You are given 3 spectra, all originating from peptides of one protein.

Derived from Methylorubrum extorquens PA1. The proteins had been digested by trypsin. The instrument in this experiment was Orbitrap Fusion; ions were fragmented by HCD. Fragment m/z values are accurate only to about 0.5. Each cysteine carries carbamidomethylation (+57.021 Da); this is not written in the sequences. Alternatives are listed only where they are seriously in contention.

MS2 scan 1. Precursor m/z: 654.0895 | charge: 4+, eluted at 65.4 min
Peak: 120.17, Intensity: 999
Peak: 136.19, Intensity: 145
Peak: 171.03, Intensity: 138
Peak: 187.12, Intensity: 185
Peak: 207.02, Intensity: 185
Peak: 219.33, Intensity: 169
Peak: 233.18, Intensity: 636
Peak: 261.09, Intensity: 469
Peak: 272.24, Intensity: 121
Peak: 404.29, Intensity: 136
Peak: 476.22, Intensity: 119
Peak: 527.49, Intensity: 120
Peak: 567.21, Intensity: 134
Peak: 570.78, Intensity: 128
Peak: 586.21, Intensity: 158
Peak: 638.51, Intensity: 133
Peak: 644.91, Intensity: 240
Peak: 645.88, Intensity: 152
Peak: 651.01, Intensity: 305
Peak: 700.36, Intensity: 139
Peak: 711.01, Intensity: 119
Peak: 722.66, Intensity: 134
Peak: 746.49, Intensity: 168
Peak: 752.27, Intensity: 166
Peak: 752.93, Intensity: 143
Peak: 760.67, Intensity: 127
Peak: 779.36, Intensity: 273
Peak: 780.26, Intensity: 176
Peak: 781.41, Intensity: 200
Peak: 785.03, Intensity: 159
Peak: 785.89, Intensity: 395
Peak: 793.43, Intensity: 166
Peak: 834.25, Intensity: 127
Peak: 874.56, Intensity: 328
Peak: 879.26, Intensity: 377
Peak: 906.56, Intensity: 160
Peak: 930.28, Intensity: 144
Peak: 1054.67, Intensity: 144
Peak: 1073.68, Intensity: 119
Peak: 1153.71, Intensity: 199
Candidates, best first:
1. LFVASTHTPVLFFSDQGQAYKEK | 99%
Peak assignments: 404.29: y3, 567.21: y4, 638.51: y5, 476.22: y8(2+), 1153.71: y10, 651.01: y11(2+), 879.26: y15(2+), 752.27: y20(3+), 834.25: y22(3+), 261.09: b2, 527.49: b10(2+), 233.18: a2, 120.17: imm. F, 136.19: imm. Y

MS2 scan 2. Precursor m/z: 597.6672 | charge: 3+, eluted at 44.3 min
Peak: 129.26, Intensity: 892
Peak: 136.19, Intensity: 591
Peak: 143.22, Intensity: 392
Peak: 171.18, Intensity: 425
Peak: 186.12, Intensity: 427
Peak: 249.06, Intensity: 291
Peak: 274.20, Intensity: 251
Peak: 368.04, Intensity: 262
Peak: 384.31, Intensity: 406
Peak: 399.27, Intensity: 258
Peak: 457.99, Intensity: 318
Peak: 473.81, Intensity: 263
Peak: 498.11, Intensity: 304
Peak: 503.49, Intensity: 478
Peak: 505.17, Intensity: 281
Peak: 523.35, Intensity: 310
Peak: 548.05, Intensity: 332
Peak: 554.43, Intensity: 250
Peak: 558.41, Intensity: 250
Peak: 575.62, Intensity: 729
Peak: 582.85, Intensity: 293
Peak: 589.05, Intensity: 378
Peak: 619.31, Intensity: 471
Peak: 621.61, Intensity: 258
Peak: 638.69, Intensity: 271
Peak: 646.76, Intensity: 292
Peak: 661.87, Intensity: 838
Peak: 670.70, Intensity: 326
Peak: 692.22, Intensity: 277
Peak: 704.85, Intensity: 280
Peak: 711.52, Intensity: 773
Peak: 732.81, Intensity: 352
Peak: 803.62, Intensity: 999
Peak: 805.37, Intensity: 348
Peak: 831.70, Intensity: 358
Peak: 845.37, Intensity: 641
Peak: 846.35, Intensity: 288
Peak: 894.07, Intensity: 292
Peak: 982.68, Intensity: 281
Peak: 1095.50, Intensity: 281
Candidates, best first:
1. GKALVNILHLQNEGER | 99%
Peak assignments: 845.37: y7, 982.68: y8, 1095.50: y9, 548.05: y9(2+), 661.87: y11(2+), 711.52: y12(2+), 803.62: y14(2+), 186.12: b2, 129.26: b3(2+), 473.81: b9(2+), 846.35: y7 M+1

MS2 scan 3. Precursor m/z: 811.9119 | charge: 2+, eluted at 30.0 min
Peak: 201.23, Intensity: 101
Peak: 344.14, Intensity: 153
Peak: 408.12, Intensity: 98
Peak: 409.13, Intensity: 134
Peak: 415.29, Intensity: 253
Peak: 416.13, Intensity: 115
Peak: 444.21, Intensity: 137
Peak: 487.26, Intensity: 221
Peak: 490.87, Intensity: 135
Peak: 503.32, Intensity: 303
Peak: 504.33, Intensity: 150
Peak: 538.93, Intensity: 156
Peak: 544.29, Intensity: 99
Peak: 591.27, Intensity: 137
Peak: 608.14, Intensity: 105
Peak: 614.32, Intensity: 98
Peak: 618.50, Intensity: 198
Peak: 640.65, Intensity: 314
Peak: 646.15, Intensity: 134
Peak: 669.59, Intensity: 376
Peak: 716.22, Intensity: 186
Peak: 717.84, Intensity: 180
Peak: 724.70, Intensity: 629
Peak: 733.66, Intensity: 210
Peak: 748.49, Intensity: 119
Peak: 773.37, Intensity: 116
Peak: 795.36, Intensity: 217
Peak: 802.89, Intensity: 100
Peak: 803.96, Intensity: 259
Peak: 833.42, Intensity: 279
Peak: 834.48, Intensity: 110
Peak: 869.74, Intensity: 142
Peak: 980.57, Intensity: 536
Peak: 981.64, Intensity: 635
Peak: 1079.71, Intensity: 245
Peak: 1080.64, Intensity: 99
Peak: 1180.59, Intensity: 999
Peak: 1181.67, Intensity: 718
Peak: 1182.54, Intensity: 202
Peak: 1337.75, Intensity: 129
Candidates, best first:
1. ASQGVTVFNTDKAER | 99%
Peak assignments: 503.32: y4, 618.50: y5, 833.42: y7, 980.57: y8, 490.87: y8(2+), 1079.71: y9, 1180.59: y10, 640.65: y11(2+), 344.14: b4, 544.29: b6, 773.37: b8-NH3, 415.29: a5, 802.89: parent-H2O(2+), 834.48: y7 M+1, 1080.64: y9 M+1, 1181.67: y10 M+1

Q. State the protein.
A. DNA gyrase subunit A (gyrA, A0A1P8QMZ6).

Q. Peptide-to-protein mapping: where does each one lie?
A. LFVASTHTPVLFFSDQGQAYKEK (583-605), GKALVNILHLQNEGER (618-633), ASQGVTVFNTDKAER (877-891).

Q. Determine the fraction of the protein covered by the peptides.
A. That is 54 of 911 residues, so 6%.